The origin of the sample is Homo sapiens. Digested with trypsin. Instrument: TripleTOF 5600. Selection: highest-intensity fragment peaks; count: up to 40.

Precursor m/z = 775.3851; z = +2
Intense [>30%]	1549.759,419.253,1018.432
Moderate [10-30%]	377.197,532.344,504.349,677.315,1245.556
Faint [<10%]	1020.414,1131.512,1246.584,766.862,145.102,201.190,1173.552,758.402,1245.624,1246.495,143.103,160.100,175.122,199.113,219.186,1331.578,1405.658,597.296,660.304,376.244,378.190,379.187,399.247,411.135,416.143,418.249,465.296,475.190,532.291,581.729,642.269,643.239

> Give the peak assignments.
175.122	y1 +R
377.197	y3 +MA
677.315	y6 +NAD
1018.432	y9 +PED
1131.512	y10 +I
419.253	b1 +[+304.2054]-N
532.344	b2 +I
1173.552	b8
475.190	y4-NH3
504.349	a2
766.862	prec-NH3++
1549.759	prec
416.143	internal DNAD

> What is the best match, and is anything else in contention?
[+304.2054]-NIPEDNADMAR - confident, 98%

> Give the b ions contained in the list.
b1, b2 and b8.

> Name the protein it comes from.
Bifunctional purine biosynthesis protein ATIC (ATIC, P31939), residues 80 to 90.

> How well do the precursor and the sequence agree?
Error in ppm: +3.1 (calculated m/z 775.3827).